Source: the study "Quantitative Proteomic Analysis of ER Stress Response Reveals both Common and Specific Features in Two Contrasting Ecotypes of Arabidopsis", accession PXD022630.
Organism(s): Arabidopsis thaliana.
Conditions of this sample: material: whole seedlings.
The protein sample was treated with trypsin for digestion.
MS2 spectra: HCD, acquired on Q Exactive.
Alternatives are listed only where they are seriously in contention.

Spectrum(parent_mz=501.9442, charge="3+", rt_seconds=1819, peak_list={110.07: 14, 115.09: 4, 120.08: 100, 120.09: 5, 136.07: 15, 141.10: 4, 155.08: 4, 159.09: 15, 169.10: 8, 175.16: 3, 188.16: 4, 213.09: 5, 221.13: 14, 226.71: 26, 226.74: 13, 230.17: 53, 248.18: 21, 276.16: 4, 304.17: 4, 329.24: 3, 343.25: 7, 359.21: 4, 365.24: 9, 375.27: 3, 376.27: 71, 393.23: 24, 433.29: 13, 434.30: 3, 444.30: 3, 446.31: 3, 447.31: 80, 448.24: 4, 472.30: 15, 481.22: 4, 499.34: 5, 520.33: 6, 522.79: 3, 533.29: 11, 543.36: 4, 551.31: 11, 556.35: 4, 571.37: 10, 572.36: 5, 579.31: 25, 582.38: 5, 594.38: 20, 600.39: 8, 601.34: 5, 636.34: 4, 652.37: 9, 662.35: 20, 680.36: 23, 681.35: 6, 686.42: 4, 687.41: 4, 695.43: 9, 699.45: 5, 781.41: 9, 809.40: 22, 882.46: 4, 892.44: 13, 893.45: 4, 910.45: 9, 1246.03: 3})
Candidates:
- [TMT6plex]-YWTETFAK[TMT6plex] (high)
Mods: a TMT 6/10/11-plex tag on the N-terminus and a TMT 6/10/11-plex tag on K8
Calculated monoisotopic mass: 1502.8175 Da
Bonds covered: 7 of 7
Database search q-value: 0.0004
From protein: Ubiquitin-conjugating enzyme E2 27 (UBC27, Q9FI61)
Measured neutral mass: 1502.811 Da
Order not fixed by the main ion series: none
Peak labels:
Imm-F 120.08
y_2 447.31
y_1 376.27
whole tag 230.17
b_2 579.31
b_1 393.23
b_3 680.36
b_4 809.40
b_3-H2O 662.35
y_3 594.38
Imm-Y 136.07
Imm-W 159.09
b_5-H2O 892.44
a_2 551.31
y_4 695.43
a_3 652.37
a_1 365.24
a_4 781.41
b_5 910.45
b_3 iso1 681.35
b_5-H2O iso1 893.45
a_5 882.46